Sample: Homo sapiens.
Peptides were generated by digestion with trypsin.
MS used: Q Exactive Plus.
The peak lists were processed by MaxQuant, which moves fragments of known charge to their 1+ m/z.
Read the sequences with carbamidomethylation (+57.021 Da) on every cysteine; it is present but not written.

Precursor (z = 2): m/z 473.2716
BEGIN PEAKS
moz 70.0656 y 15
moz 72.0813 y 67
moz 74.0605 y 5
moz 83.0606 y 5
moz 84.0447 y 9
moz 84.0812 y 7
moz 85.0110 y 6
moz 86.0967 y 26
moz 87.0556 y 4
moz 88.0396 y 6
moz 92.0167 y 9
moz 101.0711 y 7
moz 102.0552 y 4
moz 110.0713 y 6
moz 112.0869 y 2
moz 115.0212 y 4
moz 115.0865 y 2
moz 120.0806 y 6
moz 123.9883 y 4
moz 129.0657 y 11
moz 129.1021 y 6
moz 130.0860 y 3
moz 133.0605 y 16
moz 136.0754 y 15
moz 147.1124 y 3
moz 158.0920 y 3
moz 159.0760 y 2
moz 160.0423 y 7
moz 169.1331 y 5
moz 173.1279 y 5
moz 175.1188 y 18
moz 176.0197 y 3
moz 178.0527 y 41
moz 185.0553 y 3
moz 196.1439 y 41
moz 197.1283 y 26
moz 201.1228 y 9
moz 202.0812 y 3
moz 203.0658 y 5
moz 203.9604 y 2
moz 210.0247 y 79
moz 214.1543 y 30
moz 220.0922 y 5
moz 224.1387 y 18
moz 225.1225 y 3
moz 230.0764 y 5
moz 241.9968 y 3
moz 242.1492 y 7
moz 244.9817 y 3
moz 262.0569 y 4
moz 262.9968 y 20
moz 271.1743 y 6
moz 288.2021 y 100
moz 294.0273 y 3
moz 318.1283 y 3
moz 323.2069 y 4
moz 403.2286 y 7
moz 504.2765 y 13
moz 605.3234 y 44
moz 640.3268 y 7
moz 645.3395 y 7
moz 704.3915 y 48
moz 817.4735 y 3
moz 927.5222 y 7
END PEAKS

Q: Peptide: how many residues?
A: 8 residues long.

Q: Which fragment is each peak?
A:
mz,ion
175.1188,y1
288.2021,y2
403.2286,y3
504.2765,y4
605.3234,y5
704.3915,y6
817.4735,y7
242.1492,b2
158.0920,y1-NH3
271.1743,y2-NH3
224.1387,b2-H2O
225.1225,b2-NH3
323.2069,b3-H2O
640.3268,b6-H2O
101.0711,a1
214.1543,a2
173.1279,internal-VT-CO
201.1228,internal-VT
318.1283,internal-TTD
72.0813,V immonium
74.0605,T immonium
84.0447,Q-NH3 immonium
86.0967,L/I immonium
88.0396,D immonium
112.0869,R-NH3 immonium

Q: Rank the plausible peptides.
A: QIVTTDLR
Certainty: almost certain

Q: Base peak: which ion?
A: At m/z 288.2021 the ion is y2, which denotes the last 2 residues (LR), charge 1+.